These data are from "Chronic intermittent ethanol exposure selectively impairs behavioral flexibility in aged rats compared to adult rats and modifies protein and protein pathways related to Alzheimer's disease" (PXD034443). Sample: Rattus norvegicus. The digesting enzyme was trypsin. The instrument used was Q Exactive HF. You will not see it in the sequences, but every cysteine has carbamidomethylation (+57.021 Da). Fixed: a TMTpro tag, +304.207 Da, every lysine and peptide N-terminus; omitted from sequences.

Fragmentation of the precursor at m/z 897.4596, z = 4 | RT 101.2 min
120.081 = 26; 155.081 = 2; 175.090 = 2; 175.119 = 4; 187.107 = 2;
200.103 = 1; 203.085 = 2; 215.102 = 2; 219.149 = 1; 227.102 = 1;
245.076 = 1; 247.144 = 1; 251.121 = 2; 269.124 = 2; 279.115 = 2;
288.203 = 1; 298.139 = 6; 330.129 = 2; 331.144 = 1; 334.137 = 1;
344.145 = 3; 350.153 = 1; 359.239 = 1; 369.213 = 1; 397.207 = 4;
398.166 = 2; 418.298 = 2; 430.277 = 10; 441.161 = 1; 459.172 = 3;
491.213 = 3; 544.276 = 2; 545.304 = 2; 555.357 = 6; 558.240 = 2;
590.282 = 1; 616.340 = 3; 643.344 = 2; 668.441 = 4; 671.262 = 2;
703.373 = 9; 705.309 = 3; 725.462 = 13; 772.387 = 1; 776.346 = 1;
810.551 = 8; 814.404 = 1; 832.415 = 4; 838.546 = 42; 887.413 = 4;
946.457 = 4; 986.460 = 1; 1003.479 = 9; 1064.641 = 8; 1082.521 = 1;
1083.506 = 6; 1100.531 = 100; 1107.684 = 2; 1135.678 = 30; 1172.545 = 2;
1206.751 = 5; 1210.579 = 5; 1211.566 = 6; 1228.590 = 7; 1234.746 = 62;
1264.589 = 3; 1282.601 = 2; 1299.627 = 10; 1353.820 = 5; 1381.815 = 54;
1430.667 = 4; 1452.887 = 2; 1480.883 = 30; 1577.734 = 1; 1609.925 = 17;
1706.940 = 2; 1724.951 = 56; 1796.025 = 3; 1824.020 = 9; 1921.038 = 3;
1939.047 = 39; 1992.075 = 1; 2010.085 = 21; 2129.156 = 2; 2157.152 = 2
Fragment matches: 175.119 y1 +R, 288.203 y2 +L, 359.239 y3 +A, 430.277 y4 +A, 545.304 y5 +D, 616.340 y6 +A, 703.373 y7 +S, 832.415 y8 +E, 946.457 y9 +N, 1003.479 y10 +G, 1100.531 y11 +P, 1228.590 y12 +Q, 1299.627 y13 +A, 1430.667 y14 +M, 1577.734 y15 +F, 418.298 b1 +L, 555.357 b2 +H, 668.441 b3 +L, 725.462 b4 +G, 838.546 b5 +I, 1064.641 b7 +PE, 1135.678 b8 +A, 1234.746 b9 +V, 1381.815 b10 +F, 1480.883 b11 +V, 1609.925 b12 +E, 1724.951 b13 +D, 1824.020 b14 +V, 1939.047 b15 +D, 2010.085 b16 +A, 2157.152 b17 +F, 814.404 y8-H2O, 986.460 y10-NH3, 1082.521 y11-H2O, 1083.506 y11-NH3, 1210.579 y12-H2O, 1211.566 y12-NH3, 1282.601 y13-NH3, 1706.940 b13-H2O, 1921.038 b15-H2O, 1992.075 b16-H2O, 810.551 a5, 1107.684 a8, 1206.751 a9, 1353.820 a10, 1452.887 a11, 1796.025 a14, 2129.156 a17, 155.081 internal-PG, 175.090 internal-MA-CO, 187.107 internal-DV-CO, 200.103 internal-AQ, 203.085 internal-MA, 215.102 internal-DV, 219.149 internal-VF-CO, 227.102 internal-PE, 245.076 internal-ED, 247.144 internal-VF, 251.121 internal-FM-CO, 269.124 internal-PGN, 279.115 internal-FM, 298.139 internal-PEA, 330.129 internal-DVD, 331.144 internal-MAQ, 334.137 internal-DAF, 344.145 internal-VED, 350.153 internal-AFM, 397.207 internal-GIPE, 398.166 internal-PGNE, 459.172 internal-EDVD, 491.213 internal-FVED, 544.276 internal-PEAVF, 643.344 internal-PEAVFV, 120.081 immonium F
Assignment: LHLGIPEAVFVEDVDAFMAQPGNESADAALR 0.99
Modifications: only the fixed ones | Elemental formula: C153[13C]7H249N39[15N]2O50S | Calculated mass: 3585.8098 Da | Precursor mass error: -0.1 ppm | Backbone bonds with an ion: 29 of 30 | Protein's organism: Rattus norvegicus | Residues the ladder does not order: P6-E7